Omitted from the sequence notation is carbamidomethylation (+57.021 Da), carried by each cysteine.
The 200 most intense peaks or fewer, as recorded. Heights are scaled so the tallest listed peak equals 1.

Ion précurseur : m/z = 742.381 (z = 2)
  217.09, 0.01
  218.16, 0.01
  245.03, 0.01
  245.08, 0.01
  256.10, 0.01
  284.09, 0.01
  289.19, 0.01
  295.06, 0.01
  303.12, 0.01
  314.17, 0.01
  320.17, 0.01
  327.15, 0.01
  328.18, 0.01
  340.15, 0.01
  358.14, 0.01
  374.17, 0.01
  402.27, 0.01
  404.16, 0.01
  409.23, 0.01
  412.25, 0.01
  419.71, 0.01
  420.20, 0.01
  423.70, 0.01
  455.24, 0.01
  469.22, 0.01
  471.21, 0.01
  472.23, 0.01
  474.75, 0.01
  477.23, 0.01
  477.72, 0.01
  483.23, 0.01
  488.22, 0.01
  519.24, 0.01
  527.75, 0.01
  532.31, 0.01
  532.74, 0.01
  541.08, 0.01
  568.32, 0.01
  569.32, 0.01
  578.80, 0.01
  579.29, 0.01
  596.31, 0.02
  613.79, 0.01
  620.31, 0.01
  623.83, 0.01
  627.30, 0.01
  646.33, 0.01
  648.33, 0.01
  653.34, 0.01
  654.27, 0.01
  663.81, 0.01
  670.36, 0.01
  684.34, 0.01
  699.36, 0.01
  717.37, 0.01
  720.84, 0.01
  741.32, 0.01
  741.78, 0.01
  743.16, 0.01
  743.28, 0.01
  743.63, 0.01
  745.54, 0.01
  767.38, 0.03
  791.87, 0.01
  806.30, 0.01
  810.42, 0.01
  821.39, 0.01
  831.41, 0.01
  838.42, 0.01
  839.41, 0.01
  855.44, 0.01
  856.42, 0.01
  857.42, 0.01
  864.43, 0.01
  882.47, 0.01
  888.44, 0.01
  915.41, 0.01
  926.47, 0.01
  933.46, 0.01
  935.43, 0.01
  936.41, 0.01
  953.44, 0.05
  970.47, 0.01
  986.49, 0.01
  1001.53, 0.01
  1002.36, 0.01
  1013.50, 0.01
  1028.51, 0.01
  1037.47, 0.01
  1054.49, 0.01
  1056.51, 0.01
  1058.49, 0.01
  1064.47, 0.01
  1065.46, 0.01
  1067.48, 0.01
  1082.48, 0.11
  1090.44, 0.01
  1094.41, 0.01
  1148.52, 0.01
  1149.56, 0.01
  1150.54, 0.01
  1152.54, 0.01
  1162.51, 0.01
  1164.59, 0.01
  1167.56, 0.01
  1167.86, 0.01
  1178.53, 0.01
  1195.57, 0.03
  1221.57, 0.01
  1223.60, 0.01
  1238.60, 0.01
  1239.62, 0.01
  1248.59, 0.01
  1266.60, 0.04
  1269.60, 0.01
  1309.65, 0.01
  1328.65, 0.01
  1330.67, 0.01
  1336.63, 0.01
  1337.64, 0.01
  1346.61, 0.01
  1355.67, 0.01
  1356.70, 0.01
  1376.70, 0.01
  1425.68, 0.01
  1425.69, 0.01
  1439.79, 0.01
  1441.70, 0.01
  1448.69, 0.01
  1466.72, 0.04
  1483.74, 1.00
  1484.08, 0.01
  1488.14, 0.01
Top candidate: RYYLGNADEIAAK, confident, 99%
Intensity explained: 87%
Bond coverage: 11 of 12
Neutral mass: 1482.747 Da
Fragment assignments: [(1483.74, "precursor"), (1082.48, "b9"), (953.44, "b8"), (1266.60, "b11"), (1195.57, "b10"), (767.38, "b6"), (596.31, "b4"), (1337.64, "b12"), (289.19, "y3"), (1167.56, "a10"), (653.34, "b5"), (1054.49, "a9"), (838.42, "b7"), (888.44, "y9"), (483.23, "b3"), (1309.65, "y12-H2O"), (1065.46, "b9-NH3"), (936.41, "b8-NH3"), (402.27, "y4"), (810.42, "a7"), (717.37, "y7"), (477.23, "b8 2+"), (419.71, "b7 2+"), (646.33, "y6"), (821.39, "b7-NH3"), (1164.59, "y11"), (579.29, "b4-NH3"), (831.41, "y8"), (1238.60, "a11"), (455.24, "a3"), (699.36, "y7-H2O"), (1001.53, "y10"), (314.17, "int. EIA"), (1178.53, "b10-NH3"), (532.74, "b9-H2O 2+"), (568.32, "a4"), (935.43, "b8-H2O"), (1064.47, "b9-H2O"), (1248.59, "b11-H2O")]

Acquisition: This sample is of Escherichia coli origin. Tryptic digest of Escherichia coli proteins was fractionated by strong cation exchange (SCX) StageTips and measured on a trapped ion mobility instrument. The data serve to test a model that predicts peptide collision cross section (CCS) values. Experimental condition: run type: fraction series; extract: tryptic digest, SCX StageTip fractionation; fraction: SCX fraction 1. Proteins were proteolysed with trypsin. Instrument = timsTOF Pro.